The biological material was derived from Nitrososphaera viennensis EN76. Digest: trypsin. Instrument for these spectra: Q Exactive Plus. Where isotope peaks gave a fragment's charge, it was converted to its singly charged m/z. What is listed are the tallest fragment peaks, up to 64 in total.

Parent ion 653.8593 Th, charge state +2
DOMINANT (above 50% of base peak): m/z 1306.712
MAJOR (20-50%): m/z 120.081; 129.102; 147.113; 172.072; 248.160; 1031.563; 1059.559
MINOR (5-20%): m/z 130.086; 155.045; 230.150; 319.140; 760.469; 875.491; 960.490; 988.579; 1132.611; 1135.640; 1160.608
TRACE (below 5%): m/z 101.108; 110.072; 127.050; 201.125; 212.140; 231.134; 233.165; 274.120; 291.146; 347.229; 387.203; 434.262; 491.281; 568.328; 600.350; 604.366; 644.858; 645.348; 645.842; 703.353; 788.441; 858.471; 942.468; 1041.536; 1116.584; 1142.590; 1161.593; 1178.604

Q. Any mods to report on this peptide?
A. No reportable modification.

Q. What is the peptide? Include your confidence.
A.
1. GNFIDRLGSVTK (99%)

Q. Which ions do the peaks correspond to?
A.
101.11 immonium K
120.08 immonium F
129.10 y1-H2O+
130.09 y1-NH3+
147.11 y1+
155.05 b2-NH3+
172.07 b2+
201.13 internal-VT
230.15 y2-H2O+
231.13 y2-NH3+
248.16 y2+
291.15 a3+
319.14 b3+
347.23 y3+
434.26 y4+
491.28 y5+
568.33 y10++
604.37 y6+
644.86 prec-H2O++
645.35 prec-NH3++
703.35 b6+
760.47 y7+
858.47 y8-NH3+
875.49 y8+
960.49 b9+
988.58 y9+
1031.56 a10+
1059.56 b10+
1132.61 a11+
1135.64 y10+
1142.59 b11-H2O+
1160.61 b11+
1306.71 prec+